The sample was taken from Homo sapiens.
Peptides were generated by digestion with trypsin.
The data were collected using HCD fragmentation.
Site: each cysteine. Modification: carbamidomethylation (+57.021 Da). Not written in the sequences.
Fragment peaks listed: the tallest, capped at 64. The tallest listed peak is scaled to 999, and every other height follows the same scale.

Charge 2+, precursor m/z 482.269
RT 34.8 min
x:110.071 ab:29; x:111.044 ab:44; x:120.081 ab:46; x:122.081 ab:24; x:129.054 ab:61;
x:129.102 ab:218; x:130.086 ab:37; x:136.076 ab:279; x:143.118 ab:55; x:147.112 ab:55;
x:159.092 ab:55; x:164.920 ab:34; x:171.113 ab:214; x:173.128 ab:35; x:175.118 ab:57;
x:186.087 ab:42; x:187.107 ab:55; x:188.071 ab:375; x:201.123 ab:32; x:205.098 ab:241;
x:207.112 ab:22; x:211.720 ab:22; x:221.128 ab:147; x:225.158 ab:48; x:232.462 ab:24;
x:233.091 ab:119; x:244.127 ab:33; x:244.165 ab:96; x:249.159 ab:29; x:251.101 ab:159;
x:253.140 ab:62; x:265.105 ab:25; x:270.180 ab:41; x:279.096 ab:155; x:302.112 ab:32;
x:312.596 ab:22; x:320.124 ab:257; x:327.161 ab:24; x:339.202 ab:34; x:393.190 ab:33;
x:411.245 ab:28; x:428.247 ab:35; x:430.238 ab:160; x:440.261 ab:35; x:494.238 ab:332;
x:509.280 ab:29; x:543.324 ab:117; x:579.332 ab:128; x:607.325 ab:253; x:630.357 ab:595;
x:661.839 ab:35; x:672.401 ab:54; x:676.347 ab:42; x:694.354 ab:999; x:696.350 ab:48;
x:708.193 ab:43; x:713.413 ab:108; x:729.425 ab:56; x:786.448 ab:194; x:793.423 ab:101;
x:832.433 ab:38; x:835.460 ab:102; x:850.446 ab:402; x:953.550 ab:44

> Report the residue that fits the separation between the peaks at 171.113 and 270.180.
The two peaks differ by 99.067; this matches valine (V), residue mass 99.068.

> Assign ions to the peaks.
a2 = 143.118, b2 = 171.113, y1 = 175.118, internal GVS = 244.127, b3 = 270.180, b4-H2O = 339.202, y3 = 393.190, y4-CH4SO = 430.238, y4 = 494.238, y5-CH4SO = 543.324, y5 = 607.325, y6-CH4SO = 630.357, y6-H2O = 676.347, y6 = 694.354, y7-CH4SO = 729.425, y8-CH4SO = 786.448, y7 = 793.423, y8-H2O = 832.433, y8 = 850.446

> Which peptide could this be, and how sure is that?
LGVSLTM[+15.9949]AR (99%)

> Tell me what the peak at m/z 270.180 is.
m/z 270.180, ion b3, the first 3 residues (LGV), charge 1+.

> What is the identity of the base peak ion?
m/z 694.354 is identified as y6, representing the last 6 residues (SLTMAR), charge 1+.

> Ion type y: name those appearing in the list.
y1, y3, y4, y5, y6, y7 and y8.